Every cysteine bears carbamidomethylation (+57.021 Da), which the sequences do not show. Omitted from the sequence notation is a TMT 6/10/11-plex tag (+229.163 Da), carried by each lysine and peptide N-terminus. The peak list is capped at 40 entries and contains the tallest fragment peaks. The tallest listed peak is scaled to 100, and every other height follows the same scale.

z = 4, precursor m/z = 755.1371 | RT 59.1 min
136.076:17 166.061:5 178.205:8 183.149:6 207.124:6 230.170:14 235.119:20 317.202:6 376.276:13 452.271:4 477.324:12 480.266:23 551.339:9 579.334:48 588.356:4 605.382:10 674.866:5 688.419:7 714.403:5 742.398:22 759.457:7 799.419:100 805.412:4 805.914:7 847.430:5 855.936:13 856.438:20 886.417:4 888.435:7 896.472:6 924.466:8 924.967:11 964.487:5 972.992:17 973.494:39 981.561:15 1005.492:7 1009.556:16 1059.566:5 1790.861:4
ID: SYVYGPIPHTFDRDW(diox)VAM(ox)QTK [0.70]
Precursor neutral mass: 3016.519 Da
Peak annotations: imm(Y) 136.076, PH-CO internal 207.124, tag ion 230.170, PH internal 235.119, b1 317.202, y1 376.276, a2 452.271, y2 477.324, b2 480.266, a3 551.339, b3 579.334, y3-NH3 588.356, y3 605.382, y4-CH4SO 688.419, a4 714.403, b4 742.398, y5-CH4SO 759.457, b5 799.419, b6 896.472, a7 981.561, b7 1009.556

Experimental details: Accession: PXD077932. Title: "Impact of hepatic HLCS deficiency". The sample originates from Mus musculus. Digestion: trypsin. The spectra come from Orbitrap Fusion Lumos, and fragmentation was by HCD.